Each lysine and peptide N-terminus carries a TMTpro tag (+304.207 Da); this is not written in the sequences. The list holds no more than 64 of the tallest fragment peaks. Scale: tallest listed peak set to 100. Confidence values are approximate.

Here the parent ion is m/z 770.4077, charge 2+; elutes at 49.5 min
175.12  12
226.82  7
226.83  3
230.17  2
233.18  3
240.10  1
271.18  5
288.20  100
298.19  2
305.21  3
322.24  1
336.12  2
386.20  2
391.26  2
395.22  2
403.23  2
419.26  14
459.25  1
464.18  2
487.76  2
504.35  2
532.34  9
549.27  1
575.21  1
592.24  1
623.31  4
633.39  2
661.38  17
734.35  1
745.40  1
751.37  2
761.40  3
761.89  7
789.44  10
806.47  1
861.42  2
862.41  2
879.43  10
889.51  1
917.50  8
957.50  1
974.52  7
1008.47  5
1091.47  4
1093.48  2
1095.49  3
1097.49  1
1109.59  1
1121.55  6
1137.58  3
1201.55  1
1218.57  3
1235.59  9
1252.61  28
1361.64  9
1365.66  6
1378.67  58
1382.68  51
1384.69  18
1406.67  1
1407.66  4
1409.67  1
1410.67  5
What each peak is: 175.12 (y1) | 271.18 (y2-NH3) | 288.20 (y2) | 305.21 (whole tag) | 336.12 (internal GYD) | 386.20 (y3-NH3) | 391.26 (a1) | 403.23 (y3) | 419.26 (b1) | 464.18 (internal QGYD) | 504.35 (a2) | 532.34 (b2) | 549.27 (y4-NH3) | 623.31 (y5) | 633.39 (a3) | 661.38 (b3) | 734.35 (y6-NH3) | 751.37 (y6) | 761.40 (parent-H2O++) | 761.89 (parent-NH3++) | 789.44 (b4) | 861.42 (y7-H2O) | 862.41 (y7-NH3) | 879.43 (y7) | 889.51 (a5) | 917.50 (b5) | 957.50 (b6-NH3) | 974.52 (b6) | 1008.47 (y8) | 1109.59 (a7) | 1121.55 (y9) | 1137.58 (b7) | 1235.59 (b8-NH3) | 1252.61 (b8)
Sequence: NLEQQGYDIR [99%]
Precursor error: -0.3 ppm | Share of listed intensity explained: 59% | Cleavages seen: 9 of 9 | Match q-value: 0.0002 | Species: Bdellovibrio bacteriovorus | Neutral mass: 1538.801 Da

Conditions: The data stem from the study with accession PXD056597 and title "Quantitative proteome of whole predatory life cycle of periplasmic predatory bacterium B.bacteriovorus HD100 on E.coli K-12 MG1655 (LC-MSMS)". Species of origin: Bdellovibrio bacteriovorus HD100. Sample details: strain: HD100 and K-12 MG1655; material: cell pellet; genotype: wild type; medium: Ca/HEPES buffer. Digestion: trypsin. MS used: Orbitrap Fusion Lumos.